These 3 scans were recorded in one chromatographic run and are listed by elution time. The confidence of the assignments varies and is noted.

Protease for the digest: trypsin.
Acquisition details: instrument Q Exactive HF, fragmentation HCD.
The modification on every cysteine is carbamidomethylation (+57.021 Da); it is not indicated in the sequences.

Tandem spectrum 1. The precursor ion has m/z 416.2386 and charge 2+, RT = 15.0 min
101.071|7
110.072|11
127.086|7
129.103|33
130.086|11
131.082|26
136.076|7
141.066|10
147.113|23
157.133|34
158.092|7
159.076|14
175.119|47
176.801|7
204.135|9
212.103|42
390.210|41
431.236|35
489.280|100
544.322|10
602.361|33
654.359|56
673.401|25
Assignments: 175.119 is y1 +R, 390.210 is y3 +TN, 489.280 is y4 +V, 602.361 is y5 +I, 673.401 is y6 +A, 159.076 is b2 +AS, 158.092 is y1-NH3, 141.066 is b2-H2O, 212.103 is b3-H2O, 131.082 is a2
Sequences that fit:
1. ASAIVTNR - probable, 95%
Formula: C34H62N12O12
Residues whose order the peaks leave open: A1-S2, T6-N7

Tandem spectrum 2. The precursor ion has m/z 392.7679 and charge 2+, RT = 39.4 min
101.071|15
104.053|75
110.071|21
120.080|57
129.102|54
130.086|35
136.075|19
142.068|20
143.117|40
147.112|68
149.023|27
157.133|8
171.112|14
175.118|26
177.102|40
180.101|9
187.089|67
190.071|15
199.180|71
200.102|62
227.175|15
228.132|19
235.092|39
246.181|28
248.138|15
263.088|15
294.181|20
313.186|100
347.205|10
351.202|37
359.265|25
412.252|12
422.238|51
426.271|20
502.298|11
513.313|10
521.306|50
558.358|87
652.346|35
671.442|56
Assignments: 147.112 is y1 +K, 246.181 is y2 +V, 359.265 is y3 +L, 558.358 is y5 +AQ, 671.442 is y6 +L, 227.175 is b2 +IL, 426.271 is b4 +AQ, 129.102 is y1-H2O, 130.086 is y1-NH3, 199.180 is a2, 313.186 is int LAQ, 412.252 is int AQLV, 101.071 is Q immonium
Sequences that fit:
1. ILAQLVK - favoured, 80%
2. another sequence or form - outside chance, 20%
Likely also present: MMVAGFK, charge 2, m/z 392.20; its peaks: 263.088 is b2, 294.181 is y2, 351.202 is y3, 422.238 is y4, 521.306 is y5, 652.346 is y6

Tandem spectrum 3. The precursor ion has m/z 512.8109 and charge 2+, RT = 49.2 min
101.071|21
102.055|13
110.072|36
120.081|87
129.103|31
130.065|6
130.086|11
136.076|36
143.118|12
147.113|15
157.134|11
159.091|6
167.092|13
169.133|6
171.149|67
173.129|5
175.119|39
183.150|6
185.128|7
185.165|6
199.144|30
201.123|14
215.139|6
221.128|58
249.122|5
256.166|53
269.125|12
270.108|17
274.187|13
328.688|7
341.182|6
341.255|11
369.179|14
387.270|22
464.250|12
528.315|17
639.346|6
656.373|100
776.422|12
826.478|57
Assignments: 175.119 is y1 +R, 387.270 is y3 +VI, 656.373 is y6 +PGD, 328.688 is y6^2, 826.478 is y8 +GL, 199.144 is b2 +VV, 256.166 is b3 +G, 639.346 is y6-NH3, 171.149 is a2, 270.108 is int PGD, 369.179 is int PGDV
Sequences that fit:
1. VVGLPGDVIR - secure, 99%
Formula: C46H81N13O13
Residues whose order the peaks leave open: P5-D7, V8-I9